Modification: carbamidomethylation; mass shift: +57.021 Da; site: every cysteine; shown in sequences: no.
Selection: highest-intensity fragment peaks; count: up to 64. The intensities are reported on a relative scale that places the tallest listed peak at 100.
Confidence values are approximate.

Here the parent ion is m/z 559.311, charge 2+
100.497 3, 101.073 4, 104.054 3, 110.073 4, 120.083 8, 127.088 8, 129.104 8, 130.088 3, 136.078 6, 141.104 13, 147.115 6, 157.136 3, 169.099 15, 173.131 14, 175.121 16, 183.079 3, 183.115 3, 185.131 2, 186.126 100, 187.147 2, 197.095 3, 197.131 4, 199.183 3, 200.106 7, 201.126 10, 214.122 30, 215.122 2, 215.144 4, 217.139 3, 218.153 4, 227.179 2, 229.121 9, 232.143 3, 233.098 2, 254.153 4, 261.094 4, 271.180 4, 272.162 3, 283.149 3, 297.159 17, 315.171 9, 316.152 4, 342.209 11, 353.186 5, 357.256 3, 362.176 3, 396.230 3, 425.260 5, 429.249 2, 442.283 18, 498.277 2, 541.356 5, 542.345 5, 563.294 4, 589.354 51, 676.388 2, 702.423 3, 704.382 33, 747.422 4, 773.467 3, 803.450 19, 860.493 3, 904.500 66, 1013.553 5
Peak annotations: {"F immonium": 120.083, "internal VT-CO": 173.131, "y1+": 175.121, "internal VT-H2O": 183.115, "a2+": 186.126, "b2-NH3+": 197.095, "internal VT": 201.126, "b2+": 214.122, "y2+": 232.143, "b3-H2O+": 297.159, "b3+": 315.171, "internal VDF": 362.176, "b4-H2O+": 396.230, "y4-NH3+": 425.260, "y4+": 442.283, "y5+": 589.354, "y6+": 704.382, "y7+": 803.450, "y8+": 904.500}
Potential peptides:
* NVTVDFPLGR [99%]
Modifications: none
From protein: UvrABC system protein A (uvrA, A0AAW9JU16)
Organism: Carnobacterium maltaromaticum

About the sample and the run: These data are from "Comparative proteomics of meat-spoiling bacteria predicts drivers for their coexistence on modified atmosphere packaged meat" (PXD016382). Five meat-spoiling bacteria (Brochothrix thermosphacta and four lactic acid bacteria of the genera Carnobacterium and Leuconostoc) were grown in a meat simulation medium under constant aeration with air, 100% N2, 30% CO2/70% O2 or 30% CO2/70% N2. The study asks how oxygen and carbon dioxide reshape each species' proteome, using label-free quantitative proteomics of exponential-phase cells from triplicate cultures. enzyme=trypsin. The peptide ions were fragmented by HCD; the mass spectrometer was Q Exactive HF-X.